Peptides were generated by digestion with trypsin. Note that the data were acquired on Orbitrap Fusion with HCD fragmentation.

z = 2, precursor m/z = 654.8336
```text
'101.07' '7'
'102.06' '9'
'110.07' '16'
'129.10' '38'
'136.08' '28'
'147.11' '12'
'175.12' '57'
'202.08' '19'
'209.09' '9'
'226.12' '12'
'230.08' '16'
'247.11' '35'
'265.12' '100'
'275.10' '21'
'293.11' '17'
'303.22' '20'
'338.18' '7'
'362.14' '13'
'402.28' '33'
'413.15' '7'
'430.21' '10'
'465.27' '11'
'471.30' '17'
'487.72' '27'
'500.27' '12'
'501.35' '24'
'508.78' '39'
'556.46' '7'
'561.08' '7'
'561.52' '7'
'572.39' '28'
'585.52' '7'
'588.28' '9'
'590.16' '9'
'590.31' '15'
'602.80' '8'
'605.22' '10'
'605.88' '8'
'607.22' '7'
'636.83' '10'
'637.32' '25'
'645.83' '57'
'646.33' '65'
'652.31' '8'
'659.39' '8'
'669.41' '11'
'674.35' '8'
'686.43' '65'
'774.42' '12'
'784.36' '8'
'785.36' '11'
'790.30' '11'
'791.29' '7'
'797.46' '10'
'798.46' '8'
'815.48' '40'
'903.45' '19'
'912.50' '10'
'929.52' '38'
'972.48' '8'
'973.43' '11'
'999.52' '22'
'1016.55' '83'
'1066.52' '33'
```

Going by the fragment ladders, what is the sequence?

The precursor has m/z 654.8336 and charge 2+, which gives a neutral mass of 1307.653 Da.

y ions in order from the C-terminus, measured from water plus a proton (19.018):
y1 175.12: +156.10 = R
y2 303.22: +128.10 = K
y3 402.28: +99.06 = V
y4 501.35: +99.07 = V
y5 572.39: +71.04 = A
y6 686.43: +114.04 = N
y7 815.48: +129.05 = E
y8 929.52: +114.04 = N
y9 1016.55: +87.03 = S
Intact peptide (MH+) less the final y ion: 292.11 = a gap, perhaps E + Y

What the steps support is <292.11>SNENAVVKR; they leave the rest open.

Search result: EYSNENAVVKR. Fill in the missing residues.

292.11 Da is EY, whose residues add up to 292.106.
Total: 1307.647 Da calculated, 1307.653 Da from the precursor.

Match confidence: 99%
What each peak is: y1 = 175.12, y2 = 303.22, y3 = 402.28, y4 = 501.35, y5 = 572.39, y6 = 686.43, y7 = 815.48, y8 = 929.52, y8^2 = 465.27, y9 = 1016.55, y9^2 = 508.78, y10^2 = 590.31, b2 = 293.11, y6-NH3 = 669.41, y7-H2O = 797.46, y7-NH3 = 798.46, y8-NH3 = 912.50, y9-NH3 = 999.52, y9-NH3^2 = 500.27, b2-H2O = 275.10, b3-H2O = 362.14, b5-H2O = 605.22, b7-H2O = 790.30, b7-NH3 = 791.29, a1 = 102.06, a2 = 265.12, precursor-H2O^2 = 645.83, int SN = 202.08, Imm-Y = 136.08, precursor-H2O^2 iso1 = 646.33